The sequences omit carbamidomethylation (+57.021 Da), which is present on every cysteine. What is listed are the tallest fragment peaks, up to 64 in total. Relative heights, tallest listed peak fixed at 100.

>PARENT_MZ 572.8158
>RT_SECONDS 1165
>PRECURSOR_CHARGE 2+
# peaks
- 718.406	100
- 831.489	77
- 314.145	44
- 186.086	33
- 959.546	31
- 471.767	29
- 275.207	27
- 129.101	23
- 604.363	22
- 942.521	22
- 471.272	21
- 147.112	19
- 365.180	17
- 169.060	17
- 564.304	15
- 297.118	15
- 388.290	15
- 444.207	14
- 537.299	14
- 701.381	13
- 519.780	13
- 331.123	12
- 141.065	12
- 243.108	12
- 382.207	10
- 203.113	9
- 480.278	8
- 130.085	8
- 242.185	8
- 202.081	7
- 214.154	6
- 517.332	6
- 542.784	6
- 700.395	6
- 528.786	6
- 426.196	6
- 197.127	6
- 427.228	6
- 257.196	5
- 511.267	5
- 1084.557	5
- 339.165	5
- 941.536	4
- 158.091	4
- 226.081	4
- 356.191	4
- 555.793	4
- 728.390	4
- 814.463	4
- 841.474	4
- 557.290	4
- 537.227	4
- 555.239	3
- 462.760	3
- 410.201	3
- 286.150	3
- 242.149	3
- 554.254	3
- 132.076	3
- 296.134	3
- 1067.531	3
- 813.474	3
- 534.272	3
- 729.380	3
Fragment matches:
147.112  y1 +K
275.207  y2 +K
388.290  y3 +I
517.332  y4 +E
604.363  y5 +S
718.406  y6 +N
831.489  y7 +I
959.546  y8 +Q
480.278  y8^2
537.299  y9^2 +N
186.086  b2 +AN
314.145  b3 +Q
427.228  b4 +I
129.101  y1-H2O
130.085  y1-NH3
257.196  y2-H2O
700.395  y6-H2O
701.381  y6-NH3
813.474  y7-H2O
814.463  y7-NH3
941.536  y8-H2O
942.521  y8-NH3
471.272  y8-H2O^2
471.767  y8-NH3^2
528.786  y9-NH3^2
169.060  b2-NH3
296.134  b3-H2O
297.118  b3-NH3
410.201  b4-NH3
158.091  a2
286.150  a3
564.304  precursor-NH3^2
202.081  internal NS
214.154  internal QI-CO
242.149  internal QI
242.185  internal IK
243.108  internal NQ
331.123  internal NSE
356.191  internal NQI
444.207  internal INSE
Likeliest peptide: ANQINSEIKK
Confidence: 99%
Lower-ranked matches: -
Modifications: none
Molecular formula: C48H85N15O17
Calculated mass: 1143.6248 Da
Explained intensity: 83%

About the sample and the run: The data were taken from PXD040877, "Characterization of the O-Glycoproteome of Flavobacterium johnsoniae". Organism: Flavobacterium johnsoniae UW101. Recorded for this sample: strain: UW101; material: soluble fraction; extract: SDS-PAGE gel bands, trypsin digest. For digestion, trypsin was used. The mass spectrometer used for acquisition was Orbitrap Fusion Lumos.